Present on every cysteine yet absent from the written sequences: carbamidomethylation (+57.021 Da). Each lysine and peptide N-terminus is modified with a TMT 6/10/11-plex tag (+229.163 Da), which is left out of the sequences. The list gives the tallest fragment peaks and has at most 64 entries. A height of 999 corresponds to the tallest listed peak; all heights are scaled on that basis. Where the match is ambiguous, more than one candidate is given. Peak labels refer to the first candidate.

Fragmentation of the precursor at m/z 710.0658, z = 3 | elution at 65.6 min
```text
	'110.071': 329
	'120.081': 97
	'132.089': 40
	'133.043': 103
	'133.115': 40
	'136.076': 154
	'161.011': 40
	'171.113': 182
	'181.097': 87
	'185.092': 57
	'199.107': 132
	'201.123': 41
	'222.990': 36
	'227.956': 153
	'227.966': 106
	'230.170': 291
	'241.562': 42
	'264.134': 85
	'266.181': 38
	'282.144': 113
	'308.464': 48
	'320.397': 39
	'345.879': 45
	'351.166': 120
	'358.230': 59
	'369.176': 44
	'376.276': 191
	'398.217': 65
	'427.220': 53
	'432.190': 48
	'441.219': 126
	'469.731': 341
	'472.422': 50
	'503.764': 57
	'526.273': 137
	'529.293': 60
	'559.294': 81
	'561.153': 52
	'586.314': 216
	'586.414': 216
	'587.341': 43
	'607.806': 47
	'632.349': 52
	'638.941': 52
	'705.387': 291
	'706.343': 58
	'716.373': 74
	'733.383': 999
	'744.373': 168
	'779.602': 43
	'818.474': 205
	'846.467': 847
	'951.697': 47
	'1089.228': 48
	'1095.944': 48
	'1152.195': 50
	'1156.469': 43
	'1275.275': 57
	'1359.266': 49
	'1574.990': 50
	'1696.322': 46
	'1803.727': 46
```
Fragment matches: 110.07: Imm-H, 136.08: Imm-Y, 230.17: whole tag, 376.28: y1+, 441.22: b6++, 469.73: b7++, 526.27: b8++, 559.29: b3+, 586.41: y3+, 607.81: b9++, 706.34: b11-H2O++, 744.37: b5+
Best candidate: VDDGQHGLYQSLPLK
Probability: 99%
Modified residues: only the fixed ones
Monoisotopic mass: 2127.1730 Da
Mass error: +1.2 ppm
Matched intensity: 28%
Bond coverage: 8 of 14

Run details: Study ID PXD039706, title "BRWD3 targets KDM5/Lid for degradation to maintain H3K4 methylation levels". In terms of species, the sample is from Drosophila melanogaster. The study asks how the Cul4-DDB1 substrate receptor BRWD3 controls H3K4 methylation in Drosophila. Anti-HA immunoprecipitates from embryos expressing BRWD3-HA and from Oregon-R control embryos (three biological replicates each) were TMT-labelled, pooled and analysed together to find BRWD3 interactors. The sample: material: embryos; time: 18-24 h after egg laying; extract: anti-HA immunoprecipitation; mixed conditions: BRWD3-HA IP and Oregon-R control IP, 3 replicates each. The digesting enzyme was trypsin. The peptide ions were fragmented by HCD; the mass spectrometer was Orbitrap Fusion.